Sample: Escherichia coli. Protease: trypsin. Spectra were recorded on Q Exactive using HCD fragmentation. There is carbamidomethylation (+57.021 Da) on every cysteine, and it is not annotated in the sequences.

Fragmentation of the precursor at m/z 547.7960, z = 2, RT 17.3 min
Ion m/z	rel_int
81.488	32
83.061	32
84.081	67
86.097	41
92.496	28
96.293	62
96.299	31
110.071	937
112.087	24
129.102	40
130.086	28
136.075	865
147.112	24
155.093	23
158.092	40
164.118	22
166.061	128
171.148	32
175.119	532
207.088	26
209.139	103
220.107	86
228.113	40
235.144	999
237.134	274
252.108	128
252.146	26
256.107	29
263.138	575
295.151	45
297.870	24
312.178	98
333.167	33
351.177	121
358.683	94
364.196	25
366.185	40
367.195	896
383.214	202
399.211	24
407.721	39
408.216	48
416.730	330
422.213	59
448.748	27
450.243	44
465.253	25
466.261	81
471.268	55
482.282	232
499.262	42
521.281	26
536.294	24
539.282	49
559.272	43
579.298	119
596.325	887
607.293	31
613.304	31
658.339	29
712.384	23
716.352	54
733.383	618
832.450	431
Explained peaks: 175.119 -> y1; 312.178 -> y2; 383.214 -> y3; 482.282 -> y4; 596.325 -> y5; 733.383 -> y6; 367.195 -> y6++; 832.450 -> y7; 416.730 -> y7++; 466.261 -> y8++; 263.138 -> b2; 499.262 -> b4; 613.304 -> b5; 158.092 -> y1-NH3; 295.151 -> y2-NH3; 366.185 -> y3-NH3; 465.253 -> y4-NH3; 579.298 -> y5-NH3; 716.352 -> y6-NH3; 358.683 -> y6-NH3++; 408.216 -> y7-NH3++; 235.144 -> a2; 471.268 -> a4; 539.282 -> precursor-NH3++; 209.139 -> VH-CO internal; 237.134 -> VH internal; 252.108 -> HN internal; 351.177 -> VHN internal; 422.213 -> HNVA internal; 450.243 -> VVHN internal; 110.071 -> imm. H; 112.087 -> imm. R-NH3; 136.075 -> imm. Y
Matches: {"YVVHNVAHR": 0.99}
Modified residues: none
Calculated mass: 1093.5781 Da
Share of listed intensity explained: 89%
Taxon: Escherichia coli
Measured neutral mass: 1093.577 Da
Order taken from the database: none